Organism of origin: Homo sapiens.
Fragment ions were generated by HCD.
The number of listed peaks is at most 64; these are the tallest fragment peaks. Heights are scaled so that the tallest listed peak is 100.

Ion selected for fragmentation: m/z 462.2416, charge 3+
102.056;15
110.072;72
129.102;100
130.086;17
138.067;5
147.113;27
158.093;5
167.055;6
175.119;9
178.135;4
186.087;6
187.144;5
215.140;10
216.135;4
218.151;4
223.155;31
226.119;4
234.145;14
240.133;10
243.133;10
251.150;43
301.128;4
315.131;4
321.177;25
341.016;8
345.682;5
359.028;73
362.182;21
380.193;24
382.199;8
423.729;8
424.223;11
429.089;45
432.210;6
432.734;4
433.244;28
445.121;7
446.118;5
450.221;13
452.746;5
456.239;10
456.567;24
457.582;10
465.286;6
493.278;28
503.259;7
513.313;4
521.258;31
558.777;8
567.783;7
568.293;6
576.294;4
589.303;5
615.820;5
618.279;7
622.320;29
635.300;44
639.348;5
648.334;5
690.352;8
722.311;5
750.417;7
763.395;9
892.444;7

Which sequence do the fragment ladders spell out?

The 3+ precursor ion, m/z 462.2416, has neutral mass 1383.703 Da.

Take water plus a proton (19.018) as the start and read the y series from the C-terminus:
y1 147.113: +128.095 = K
y2 234.145: +87.032 = S
y3 321.177: +87.032 = S
y4 450.221: +129.044 = E
y5 521.258: +71.037 = A
y6 635.300: +114.042 = N
y7 763.395: +128.095 = K
y8 892.444: +129.049 = E
Intact peptide (MH+) less the final y ion: 492.27 = an unassigned stretch

In the b series, reading runs from the N-terminus and begins at a proton (1.007):
b2 251.150: +250.143 = a gap that fits H + L/I (order open)
b3 380.193: +129.043 = E
b4 493.278: +113.085 = L/I
b5 622.320: +129.042 = E
b6 750.417: +128.097 = K

From these steps alone: {250.143}ELEKNAESSK. L is written for L/I.

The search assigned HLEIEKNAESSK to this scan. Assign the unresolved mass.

Gap 250.143 -> HL (250.143)
Peptide mass: 1383.699 Da (calculated).

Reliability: 99%
Fragment ions:
immonium E: 102.056
immonium H: 110.072
y1-H2O: 129.102
y1-NH3: 130.086
y1: 147.113
NA-CO internal: 158.093
NA internal: 186.087
LE-CO internal: 215.140
y2-H2O: 216.135
a2: 223.155
y2: 234.145
LE internal: 243.133
b2: 251.150
NAE internal: 315.131
y3: 321.177
b3-H2O: 362.182
b3: 380.193
y7^2+: 382.199
b7-H2O^2+: 423.729
b7-NH3^2+: 424.223
y4-H2O: 432.210
b7^2+: 432.734
y4: 450.221
prec-H2O^3+: 456.239
prec-NH3^3+: 456.567
a4: 465.286
b4: 493.278
y9^2+: 503.259
y5: 521.258
y10-H2O^2+: 558.777
y10^2+: 567.783
b10^2+: 576.294
y11-NH3^2+: 615.820
y6-NH3: 618.279
b5: 622.320
y6: 635.300
b6: 750.417
y7: 763.395
y8: 892.444